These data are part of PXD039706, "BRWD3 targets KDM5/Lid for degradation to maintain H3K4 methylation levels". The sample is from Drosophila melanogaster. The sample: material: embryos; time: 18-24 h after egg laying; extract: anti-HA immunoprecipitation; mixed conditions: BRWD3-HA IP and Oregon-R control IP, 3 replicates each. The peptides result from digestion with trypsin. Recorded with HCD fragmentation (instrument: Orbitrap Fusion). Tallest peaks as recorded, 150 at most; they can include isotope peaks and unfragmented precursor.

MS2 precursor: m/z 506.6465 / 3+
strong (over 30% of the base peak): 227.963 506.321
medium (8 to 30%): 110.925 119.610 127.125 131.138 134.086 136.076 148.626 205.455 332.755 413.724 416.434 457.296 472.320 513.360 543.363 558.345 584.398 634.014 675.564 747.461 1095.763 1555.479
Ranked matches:
- [+229.1629]-IVAAYVEALIAR (confidence 0.90)
Modifications: a TMT 6/10/11-plex tag on the N-terminus
Elemental formula: C68[13C]4H121N16[15N]O18
Bond coverage: 5 of 11
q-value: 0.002
Measured neutral mass: 1516.918 Da
Order not shown by the fragments: I1-A3, V6-E7, L9-R12
Ion assignments: 127.13 is tag reporter; 131.14 is tag reporter; 136.08 is imm. Y; 472.32 is y4; 513.36 is b3; 543.36 is y5; 584.40 is b4; 747.46 is b5